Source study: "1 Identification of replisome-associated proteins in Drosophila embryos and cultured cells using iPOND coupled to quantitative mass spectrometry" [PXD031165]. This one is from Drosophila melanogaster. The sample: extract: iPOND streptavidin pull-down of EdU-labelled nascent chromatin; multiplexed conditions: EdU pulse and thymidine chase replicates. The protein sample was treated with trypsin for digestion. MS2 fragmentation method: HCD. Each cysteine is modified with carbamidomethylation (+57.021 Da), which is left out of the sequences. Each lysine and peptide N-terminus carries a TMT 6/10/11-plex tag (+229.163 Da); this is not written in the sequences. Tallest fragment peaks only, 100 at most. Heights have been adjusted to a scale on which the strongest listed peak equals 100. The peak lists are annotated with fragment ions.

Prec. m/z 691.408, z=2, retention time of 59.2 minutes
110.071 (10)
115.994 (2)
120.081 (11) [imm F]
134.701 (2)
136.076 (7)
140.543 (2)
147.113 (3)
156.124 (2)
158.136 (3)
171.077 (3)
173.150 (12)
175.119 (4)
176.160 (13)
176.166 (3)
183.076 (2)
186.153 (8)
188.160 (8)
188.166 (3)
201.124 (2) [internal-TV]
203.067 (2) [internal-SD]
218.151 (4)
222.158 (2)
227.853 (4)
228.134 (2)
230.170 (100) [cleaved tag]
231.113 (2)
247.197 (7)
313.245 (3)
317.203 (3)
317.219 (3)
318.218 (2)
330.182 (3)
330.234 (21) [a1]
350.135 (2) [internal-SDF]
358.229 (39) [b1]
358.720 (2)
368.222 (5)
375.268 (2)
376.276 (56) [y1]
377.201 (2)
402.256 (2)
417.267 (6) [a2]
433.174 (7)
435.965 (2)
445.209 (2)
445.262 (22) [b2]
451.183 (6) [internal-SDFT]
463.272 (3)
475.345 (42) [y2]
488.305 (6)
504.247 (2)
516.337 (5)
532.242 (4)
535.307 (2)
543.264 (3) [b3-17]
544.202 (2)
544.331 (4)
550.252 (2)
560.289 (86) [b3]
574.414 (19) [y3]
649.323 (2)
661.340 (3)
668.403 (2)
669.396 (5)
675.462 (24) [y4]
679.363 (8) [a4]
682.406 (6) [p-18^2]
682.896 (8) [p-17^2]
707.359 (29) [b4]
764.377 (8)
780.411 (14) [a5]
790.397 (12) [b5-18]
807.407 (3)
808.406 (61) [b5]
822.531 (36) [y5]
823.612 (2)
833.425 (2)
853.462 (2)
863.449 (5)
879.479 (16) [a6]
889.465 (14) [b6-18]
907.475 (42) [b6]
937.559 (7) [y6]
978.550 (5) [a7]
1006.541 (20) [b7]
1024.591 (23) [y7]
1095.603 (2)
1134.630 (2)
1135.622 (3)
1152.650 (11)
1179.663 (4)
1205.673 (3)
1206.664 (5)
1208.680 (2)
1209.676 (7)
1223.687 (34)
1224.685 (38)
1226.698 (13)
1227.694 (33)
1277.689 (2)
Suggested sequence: QSDFTVVK, 0.99
Modifications: only the fixed ones; Molecular formula: C57[13C]8H106N12[15N]2O18; Calculated mass: 1380.8019 Da; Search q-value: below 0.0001; Protein: Large ribosomal subunit protein uL30m (mRpL30, Q8SYI9); Position in protein: 86-93; Protein's organism: Drosophila melanogaster; Observed mass: 1380.801 Da; Order taken from the database: none